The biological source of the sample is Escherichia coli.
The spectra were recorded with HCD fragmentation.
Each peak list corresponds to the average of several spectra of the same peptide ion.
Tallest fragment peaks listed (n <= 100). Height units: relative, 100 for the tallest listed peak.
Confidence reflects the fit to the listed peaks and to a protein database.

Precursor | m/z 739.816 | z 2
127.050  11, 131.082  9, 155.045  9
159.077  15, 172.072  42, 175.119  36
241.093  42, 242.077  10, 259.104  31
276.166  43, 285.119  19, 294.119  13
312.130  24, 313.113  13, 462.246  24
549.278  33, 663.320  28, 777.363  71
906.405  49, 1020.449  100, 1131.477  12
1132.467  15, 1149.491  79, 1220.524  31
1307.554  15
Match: GNSAENENNSWTR
Reliability: 99%
Mods: none; Elemental formula: C58H87N21O25; Calculated mass: 1477.6182 Da; Share of listed intensity explained: 94%; From protein: Outer membrane porin C (ompC, P06996); Residues: 83-95; Residues whose order the peaks leave open: G1-N2
Identified fragments: int(SA-CO) (131.082); b2-NH3 (155.045); int(SA) (159.077); b2 (172.072); y1 (175.119); b3-H2O (241.093); b3-NH3 (242.077); b3 (259.104); y2 (276.166); b4-H2O (312.130); b4-NH3 (313.113); y3 (462.246); y4 (549.278); y5 (663.320); y6 (777.363); y7 (906.405); y8 (1020.449); y9-H2O (1131.477); y9-NH3 (1132.467); y9 (1149.491); y10 (1220.524); y11 (1307.554)